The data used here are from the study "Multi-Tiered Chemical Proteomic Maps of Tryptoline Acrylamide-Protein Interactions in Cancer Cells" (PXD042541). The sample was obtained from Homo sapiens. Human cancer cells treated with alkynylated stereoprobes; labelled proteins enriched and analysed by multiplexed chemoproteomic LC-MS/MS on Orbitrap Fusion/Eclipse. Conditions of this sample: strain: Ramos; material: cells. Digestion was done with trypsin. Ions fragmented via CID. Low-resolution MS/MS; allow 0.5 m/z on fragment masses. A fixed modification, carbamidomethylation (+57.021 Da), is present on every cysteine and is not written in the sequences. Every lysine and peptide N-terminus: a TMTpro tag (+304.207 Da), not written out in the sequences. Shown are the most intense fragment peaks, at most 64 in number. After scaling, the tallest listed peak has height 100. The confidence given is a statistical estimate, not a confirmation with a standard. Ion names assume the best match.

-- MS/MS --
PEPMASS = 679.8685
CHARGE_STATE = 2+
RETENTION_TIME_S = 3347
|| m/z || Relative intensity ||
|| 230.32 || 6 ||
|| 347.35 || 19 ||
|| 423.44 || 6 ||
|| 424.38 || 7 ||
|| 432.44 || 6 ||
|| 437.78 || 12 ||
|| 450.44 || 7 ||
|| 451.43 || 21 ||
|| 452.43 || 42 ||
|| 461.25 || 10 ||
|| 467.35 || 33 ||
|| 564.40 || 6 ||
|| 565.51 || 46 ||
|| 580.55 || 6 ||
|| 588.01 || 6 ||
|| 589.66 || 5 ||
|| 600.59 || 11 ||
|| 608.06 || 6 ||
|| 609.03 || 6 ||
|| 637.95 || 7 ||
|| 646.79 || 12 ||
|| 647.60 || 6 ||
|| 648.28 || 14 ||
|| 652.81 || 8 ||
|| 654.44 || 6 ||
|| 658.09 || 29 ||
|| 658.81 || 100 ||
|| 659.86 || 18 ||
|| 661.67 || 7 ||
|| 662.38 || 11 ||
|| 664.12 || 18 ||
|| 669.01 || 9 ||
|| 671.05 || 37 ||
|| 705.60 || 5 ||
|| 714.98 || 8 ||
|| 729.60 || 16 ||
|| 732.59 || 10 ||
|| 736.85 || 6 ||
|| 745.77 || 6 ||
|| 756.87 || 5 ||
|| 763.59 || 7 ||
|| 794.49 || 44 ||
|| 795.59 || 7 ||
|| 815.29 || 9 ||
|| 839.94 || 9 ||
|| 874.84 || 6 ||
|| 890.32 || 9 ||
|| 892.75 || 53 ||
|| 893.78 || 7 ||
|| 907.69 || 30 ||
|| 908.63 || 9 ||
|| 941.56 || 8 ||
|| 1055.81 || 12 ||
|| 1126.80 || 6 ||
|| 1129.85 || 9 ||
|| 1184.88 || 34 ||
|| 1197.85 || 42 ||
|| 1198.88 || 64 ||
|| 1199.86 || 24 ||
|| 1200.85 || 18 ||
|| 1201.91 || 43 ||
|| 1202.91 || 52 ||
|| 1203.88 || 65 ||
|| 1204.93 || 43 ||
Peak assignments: 467.35: y3 +YER, 794.49: y6 +PTE, 907.69: y7 +L, 452.43: b1 +F, 565.51: b2 +L, 662.38: b3 +P, 763.59: b4 +T, 892.75: b5 +E, 1055.81: b6 +Y, 1184.88: b7 +E, 450.44: y3-NH3, 745.77: b4-H2O, 874.84: b5-H2O, 424.38: a1, 671.05: precursor-H2O++, 795.59: y6 iso1, 893.78: b5 iso1, 908.63: y7 iso1
Rank 1: FLPTEYER
Certainty: almost certain, 99%
Monoisotopic mass: 1357.7203 Da | Bonds covered: 7 of 7 | Protein: Formin-like protein 1 (FMNL1, O95466) | Location: 755-762 | Organism: Homo sapiens | Residues the ladder does not order: none